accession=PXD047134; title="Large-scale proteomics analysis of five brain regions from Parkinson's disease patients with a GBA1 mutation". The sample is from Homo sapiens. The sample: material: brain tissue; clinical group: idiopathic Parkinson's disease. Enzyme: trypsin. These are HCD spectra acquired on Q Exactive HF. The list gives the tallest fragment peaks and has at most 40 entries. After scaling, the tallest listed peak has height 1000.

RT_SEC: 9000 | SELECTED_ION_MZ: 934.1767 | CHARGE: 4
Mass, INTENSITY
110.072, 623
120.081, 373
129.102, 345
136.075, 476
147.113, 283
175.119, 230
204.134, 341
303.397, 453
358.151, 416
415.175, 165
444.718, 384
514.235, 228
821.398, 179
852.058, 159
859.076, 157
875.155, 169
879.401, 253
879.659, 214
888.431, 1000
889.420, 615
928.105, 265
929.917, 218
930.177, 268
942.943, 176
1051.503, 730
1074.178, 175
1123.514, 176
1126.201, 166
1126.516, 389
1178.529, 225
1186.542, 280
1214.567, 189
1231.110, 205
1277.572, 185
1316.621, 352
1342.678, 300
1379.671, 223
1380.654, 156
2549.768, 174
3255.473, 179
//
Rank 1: YGHGVSEEDKGFGPIFEEQPINTIYPEESLEGK, carrying a calcium ion in place of two protons (+37.947 Da) at an undetermined site
Certainty: about even
Close rivals: none found
Neutral mass: 3732.678 Da
Peak annotations: y1 +K = 147.113; y2 +G = 204.134; y8 = 888.431; y8^2 = 444.718; y9 +Y = 1051.503; y12 +NTI = 1379.671; y16^2 = 942.943; y21^2 = 1214.567; y23^2 +GF = 1316.621; y24^2 +K = 1380.654; y30^3 = 1126.201; b3 +YGH = 358.151; b4 +G = 415.175; b5 +V = 514.235; y1-H2O = 129.102; p-NH3^4 = 929.917; Imm-H = 110.072; Imm-F = 120.081; Imm-Y = 136.075